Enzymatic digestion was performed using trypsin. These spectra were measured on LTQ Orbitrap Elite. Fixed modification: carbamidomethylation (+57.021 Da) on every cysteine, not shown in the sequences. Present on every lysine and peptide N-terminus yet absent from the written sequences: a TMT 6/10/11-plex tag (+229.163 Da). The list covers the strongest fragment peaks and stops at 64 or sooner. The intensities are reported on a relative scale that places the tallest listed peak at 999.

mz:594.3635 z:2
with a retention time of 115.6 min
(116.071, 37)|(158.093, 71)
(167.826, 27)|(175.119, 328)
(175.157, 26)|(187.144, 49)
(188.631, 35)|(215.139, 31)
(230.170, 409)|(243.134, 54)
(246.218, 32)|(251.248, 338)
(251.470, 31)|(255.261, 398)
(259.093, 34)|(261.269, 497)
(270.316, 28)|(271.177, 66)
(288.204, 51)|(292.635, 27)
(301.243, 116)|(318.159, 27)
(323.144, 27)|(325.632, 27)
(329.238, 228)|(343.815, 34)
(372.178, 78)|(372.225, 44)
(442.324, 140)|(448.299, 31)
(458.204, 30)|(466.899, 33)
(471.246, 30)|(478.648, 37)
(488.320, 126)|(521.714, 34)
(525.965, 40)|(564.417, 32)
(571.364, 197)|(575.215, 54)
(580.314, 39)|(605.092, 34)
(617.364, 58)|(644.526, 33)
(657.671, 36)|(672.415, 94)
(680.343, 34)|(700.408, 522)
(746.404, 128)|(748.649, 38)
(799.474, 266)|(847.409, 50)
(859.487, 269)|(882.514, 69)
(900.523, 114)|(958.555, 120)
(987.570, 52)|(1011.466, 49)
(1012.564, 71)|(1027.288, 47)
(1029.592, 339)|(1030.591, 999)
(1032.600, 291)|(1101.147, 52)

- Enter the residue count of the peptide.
  Residue count: 8.

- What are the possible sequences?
  VIEEVTLR (near certain)

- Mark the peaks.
  y1-NH3+: 158.09
y1+: 175.12
intact tag: 230.17
y2-NH3+: 271.18
y2+: 288.20
a1+: 301.24
b1+: 329.24
int IEE: 372.18
y3-NH3+: 372.23
b2+: 442.32
int IEEV: 471.25
y4+: 488.32
b3+: 571.36
y5+: 617.36
a4+: 672.42
b4+: 700.41
y6+: 746.40
b5+: 799.47
y7+: 859.49
b6-H2O+: 882.51
b6+: 900.52

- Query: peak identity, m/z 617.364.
  The identity of the m/z 617.364 peak is y5+: the last 5 residues (EVTLR), charge 1+.

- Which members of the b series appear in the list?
  b1, b2, b3, b4, b5 and b6.